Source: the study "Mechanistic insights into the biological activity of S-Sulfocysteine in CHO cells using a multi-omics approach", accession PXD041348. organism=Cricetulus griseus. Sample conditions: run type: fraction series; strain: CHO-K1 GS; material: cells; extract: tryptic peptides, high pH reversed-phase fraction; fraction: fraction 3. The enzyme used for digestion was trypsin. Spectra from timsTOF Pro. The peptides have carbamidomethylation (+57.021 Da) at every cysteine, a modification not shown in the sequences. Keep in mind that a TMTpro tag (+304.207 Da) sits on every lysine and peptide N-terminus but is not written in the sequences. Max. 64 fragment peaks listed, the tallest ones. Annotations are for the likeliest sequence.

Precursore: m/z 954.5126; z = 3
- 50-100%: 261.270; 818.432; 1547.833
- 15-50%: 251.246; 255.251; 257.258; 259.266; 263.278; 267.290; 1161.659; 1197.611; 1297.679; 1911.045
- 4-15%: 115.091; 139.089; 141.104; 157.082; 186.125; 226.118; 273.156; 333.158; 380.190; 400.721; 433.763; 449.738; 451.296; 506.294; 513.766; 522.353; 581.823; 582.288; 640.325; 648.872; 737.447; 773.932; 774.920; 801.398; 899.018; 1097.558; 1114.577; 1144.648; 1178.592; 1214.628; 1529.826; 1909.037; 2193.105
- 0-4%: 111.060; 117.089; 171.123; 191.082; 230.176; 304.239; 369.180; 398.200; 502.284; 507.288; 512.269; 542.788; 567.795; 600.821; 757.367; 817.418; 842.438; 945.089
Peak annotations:
398.200,internal-PQAT
506.294,b2
522.353,y2
737.447,y4
801.398,b5-17
818.432,b5
1097.558,b8-17
1114.577,b8
1144.648,y8-17
1161.659,y8
1197.611,b9-18
1297.679,b10-17
1529.826,y12-18
1547.833,y12
Proposed peptides:
1. NSPTNPQATVPSTTPAQQSQAK	90%
PTMs: only the fixed ones
Formula: C109[13C]14H203N31[15N]4O42
Monoisotopic mass: 2860.5176 Da
Mass error: -0.6 ppm
Intensity explained: 38%
Bond coverage: 7 of 21
Termini: one end was not made by the enzyme
Stretches of unproven order: N1-S2, P3-N5, P6-A8, T9-V10, P11-T14, P15-Q18, S19-Q20, A21-K22